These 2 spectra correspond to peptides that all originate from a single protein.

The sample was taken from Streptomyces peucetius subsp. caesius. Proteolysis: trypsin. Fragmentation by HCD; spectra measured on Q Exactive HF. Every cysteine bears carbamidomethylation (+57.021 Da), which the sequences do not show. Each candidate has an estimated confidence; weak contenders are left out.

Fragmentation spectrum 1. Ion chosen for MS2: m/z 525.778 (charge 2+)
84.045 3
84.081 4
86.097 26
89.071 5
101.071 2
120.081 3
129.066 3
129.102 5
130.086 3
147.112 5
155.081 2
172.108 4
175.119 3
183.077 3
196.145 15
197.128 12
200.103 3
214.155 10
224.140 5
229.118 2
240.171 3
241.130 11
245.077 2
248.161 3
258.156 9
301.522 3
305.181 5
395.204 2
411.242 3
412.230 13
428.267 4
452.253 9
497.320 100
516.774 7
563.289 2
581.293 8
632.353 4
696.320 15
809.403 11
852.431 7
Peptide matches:
1) QIIDEFGTK (confidence 0.99)
Explained peaks: {"86.097": "Imm-L/I", "696.320": "y6", "809.403": "y7", "214.155": "a2", "452.253": "y4", "581.293": "y5", "516.774": "precursor-H2O++", "305.181": "y3", "224.140": "b2-H2O", "129.102": "y1-H2O", "147.112": "y1", "84.081": "Imm-K-NH3", "120.081": "Imm-F", "248.161": "y2", "130.086": "y1-NH3", "84.045": "Imm-E-H2O", "101.071": "a1"}

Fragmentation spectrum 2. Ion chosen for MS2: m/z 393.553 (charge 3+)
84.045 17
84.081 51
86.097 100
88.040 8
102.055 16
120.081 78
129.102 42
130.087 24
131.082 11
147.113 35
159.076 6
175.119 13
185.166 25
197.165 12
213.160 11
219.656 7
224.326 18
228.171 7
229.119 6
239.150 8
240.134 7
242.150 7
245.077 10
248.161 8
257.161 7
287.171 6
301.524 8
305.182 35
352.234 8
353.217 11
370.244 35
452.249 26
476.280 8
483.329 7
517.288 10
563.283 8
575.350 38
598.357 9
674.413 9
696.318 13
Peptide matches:
1) KQIIDEFGTK (confidence 0.99)
Explained peaks: {"86.097": "Imm-L/I", "120.081": "b2-H2O++", "84.081": "Imm-K-NH3", "129.102": "y1-H2O", "147.113": "y1", "305.182": "y3", "370.244": "b3", "452.249": "y4", "130.087": "y1-NH3", "84.045": "Imm-E-H2O", "102.055": "Imm-E", "696.318": "y6", "131.082": "internal GT-CO", "353.217": "b3-NH3", "245.077": "internal DE", "598.357": "b5", "248.161": "y2", "563.283": "y5-H2O", "352.234": "b3-H2O", "88.040": "Imm-D", "239.150": "b2-H2O", "257.161": "b2", "240.134": "b2-NH3", "483.329": "b4", "242.150": "internal QI", "159.076": "internal GT", "287.171": "y3-H2O", "229.119": "internal ID"}

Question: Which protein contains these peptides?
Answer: Small ribosomal subunit protein uS15 (rpsO, A0ABY6ICN3).

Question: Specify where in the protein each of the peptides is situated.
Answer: KQIIDEFGTK (9-18), QIIDEFGTK (10-18).

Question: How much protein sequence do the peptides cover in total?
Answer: 11% of the sequence (10 out of 95 residues).